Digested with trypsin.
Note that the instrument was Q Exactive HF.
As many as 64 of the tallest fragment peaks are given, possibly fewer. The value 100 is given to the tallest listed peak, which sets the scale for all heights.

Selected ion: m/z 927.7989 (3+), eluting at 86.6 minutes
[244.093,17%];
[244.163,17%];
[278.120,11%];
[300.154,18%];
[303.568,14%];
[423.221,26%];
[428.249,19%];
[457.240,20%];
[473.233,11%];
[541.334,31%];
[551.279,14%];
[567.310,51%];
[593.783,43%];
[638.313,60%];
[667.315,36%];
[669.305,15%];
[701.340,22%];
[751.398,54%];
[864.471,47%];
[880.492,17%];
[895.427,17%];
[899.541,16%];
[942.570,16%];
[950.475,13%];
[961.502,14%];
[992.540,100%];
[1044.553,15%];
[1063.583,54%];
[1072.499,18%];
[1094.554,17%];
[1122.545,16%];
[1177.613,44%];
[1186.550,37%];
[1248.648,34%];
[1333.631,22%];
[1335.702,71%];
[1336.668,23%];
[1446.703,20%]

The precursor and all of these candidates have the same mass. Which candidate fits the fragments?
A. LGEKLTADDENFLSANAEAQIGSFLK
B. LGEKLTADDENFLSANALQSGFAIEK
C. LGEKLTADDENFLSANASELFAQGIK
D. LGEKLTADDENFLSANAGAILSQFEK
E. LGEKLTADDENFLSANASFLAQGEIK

LGEKLTADDENFLSANAGAILSQFEK, choice D.

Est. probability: 99%
Marked peaks: int. EN (244.09); b3 (300.15); y3 (423.22); b4 (428.25); b5 (541.33); y4 (551.28); b11++ (593.78); y5 (638.31); b12++ (667.32); y6 (751.40); y7 (864.47); b17++ (895.43); y9 (992.54); y10 (1063.58); b10 (1072.50); y11 (1177.61); b11 (1186.55); y12 (1248.65); b12 (1333.63); y13 (1335.70); b13 (1446.70)